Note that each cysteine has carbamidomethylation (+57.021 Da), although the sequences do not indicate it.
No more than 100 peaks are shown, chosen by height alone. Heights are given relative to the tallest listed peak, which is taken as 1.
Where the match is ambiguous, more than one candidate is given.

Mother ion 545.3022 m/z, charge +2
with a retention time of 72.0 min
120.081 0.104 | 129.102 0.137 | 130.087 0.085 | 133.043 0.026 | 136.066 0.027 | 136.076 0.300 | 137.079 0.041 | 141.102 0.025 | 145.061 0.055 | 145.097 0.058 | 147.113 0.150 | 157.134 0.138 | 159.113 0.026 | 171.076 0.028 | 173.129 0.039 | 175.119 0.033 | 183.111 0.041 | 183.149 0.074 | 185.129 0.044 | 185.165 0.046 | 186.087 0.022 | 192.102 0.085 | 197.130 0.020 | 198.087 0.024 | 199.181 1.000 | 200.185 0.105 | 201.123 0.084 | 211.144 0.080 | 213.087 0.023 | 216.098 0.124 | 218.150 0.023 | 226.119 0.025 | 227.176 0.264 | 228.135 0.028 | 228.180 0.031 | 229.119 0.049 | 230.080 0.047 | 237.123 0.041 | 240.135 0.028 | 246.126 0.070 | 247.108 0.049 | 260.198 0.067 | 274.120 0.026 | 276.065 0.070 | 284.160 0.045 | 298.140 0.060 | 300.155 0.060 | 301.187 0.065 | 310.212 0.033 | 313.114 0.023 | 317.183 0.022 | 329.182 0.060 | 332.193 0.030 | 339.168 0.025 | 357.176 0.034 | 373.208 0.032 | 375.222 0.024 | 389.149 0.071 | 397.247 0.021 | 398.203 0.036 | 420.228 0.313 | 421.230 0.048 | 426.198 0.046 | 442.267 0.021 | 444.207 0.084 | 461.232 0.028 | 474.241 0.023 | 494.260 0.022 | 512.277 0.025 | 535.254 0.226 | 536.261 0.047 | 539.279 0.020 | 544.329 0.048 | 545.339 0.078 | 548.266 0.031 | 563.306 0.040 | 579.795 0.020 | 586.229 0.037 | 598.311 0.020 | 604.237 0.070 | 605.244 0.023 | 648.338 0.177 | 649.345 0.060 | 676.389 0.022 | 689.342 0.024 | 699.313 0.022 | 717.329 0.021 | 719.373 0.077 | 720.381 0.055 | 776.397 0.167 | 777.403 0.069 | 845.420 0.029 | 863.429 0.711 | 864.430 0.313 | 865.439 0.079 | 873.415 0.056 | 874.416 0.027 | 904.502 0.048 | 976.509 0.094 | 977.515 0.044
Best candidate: LLSGALDCLK [99%]
Formula: C47H84N12O15S
Theoretical neutral mass: 1088.5900 Da
Precursor mass error: -0.1 ppm
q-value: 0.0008
Measured neutral mass: 1088.590 Da
Order not shown by the fragments: none
Ions assigned: 129.102 is y1-H2O; 130.087 is y1-NH3; 133.043 is imm. C(cam); 145.061 is internal SG; 147.113 is y1; 157.134 is internal AL-CO; 173.129 is internal LS-CO; 183.111 is internal LS-H2O; 185.129 is internal AL; 198.087 is internal SGA-H2O; 199.181 is a2; 200.185 is a2 M+1; 201.123 is internal LS; 216.098 is internal SGA; 227.176 is b2; 228.180 is b2 M+1; 229.119 is internal LD; 246.126 is internal CL-CO; 260.198 is y2; 274.120 is internal CL; 276.065 is internal DC; 300.155 is internal ALD; 329.182 is internal LSGA; 357.176 is internal GALD; 389.149 is internal LDC; 420.228 is y3; 421.230 is y3 M+1; 442.267 is b5; 535.254 is y4; 536.261 is y4 M+1; 648.338 is y5; 649.345 is y5 M+1; 719.373 is y6; 720.381 is y6 M+1; 776.397 is y7; 777.403 is y7 M+1; 845.420 is y8-H2O; 863.429 is y8; 864.430 is y8 M+1; 865.439 is y8 M+2; 976.509 is y9; 977.515 is y9 M+1

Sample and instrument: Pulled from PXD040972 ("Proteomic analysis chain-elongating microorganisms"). Conditions of this sample: organism: Clostridium kluyveri-dominated enrichment culture; material: cell pellet; medium: mineral medium. Protease for the digest: trypsin. Precursors were fragmented using HCD; instrument: Q Exactive.